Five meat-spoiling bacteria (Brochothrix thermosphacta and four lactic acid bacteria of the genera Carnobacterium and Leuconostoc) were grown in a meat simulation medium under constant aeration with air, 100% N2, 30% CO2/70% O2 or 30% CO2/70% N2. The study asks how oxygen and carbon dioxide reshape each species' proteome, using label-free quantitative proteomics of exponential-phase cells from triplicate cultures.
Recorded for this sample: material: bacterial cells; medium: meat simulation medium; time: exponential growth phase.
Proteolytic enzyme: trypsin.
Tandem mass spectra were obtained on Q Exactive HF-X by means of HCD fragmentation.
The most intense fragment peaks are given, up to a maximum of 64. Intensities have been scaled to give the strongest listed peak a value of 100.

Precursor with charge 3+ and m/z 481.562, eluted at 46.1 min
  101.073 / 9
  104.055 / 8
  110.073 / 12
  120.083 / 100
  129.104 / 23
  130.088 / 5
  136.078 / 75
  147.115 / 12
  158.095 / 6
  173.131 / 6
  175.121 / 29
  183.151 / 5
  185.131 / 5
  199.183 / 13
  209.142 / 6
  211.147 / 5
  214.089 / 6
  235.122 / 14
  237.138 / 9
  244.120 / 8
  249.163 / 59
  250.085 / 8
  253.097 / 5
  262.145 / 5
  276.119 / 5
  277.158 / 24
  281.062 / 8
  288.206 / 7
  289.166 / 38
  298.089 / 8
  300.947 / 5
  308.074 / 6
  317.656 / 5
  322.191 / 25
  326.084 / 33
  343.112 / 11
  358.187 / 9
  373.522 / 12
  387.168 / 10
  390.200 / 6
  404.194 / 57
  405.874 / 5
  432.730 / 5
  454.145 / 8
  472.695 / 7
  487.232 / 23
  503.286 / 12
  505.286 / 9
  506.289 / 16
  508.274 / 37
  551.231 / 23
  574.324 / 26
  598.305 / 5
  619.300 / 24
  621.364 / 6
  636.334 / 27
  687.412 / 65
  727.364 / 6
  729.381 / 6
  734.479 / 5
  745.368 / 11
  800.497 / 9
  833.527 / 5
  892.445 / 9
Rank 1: YPHVTFFM[+15.9949]N[+0.9840]GGR - near certain, 99%
Elemental formula: C66H91N17O18S; Calculated monoisotopic mass: 1441.6449 Da; Share of listed intensity explained: 40%; Bonds covered: 5 of 11; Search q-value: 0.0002
What each peak is:
y1	175.121
y3	289.166
y4	404.194
y5	551.231
y5++	276.119
b5	598.305
b7	892.445
y1-NH3	158.095
y4-NH3	387.168
y5-CH4SO	487.232
y5-CH4SO++	244.120
b6-H2O	727.364
internal PHVTFF	729.381
imm. M	104.055
imm. H	110.073
imm. F	120.083
imm. Y	136.078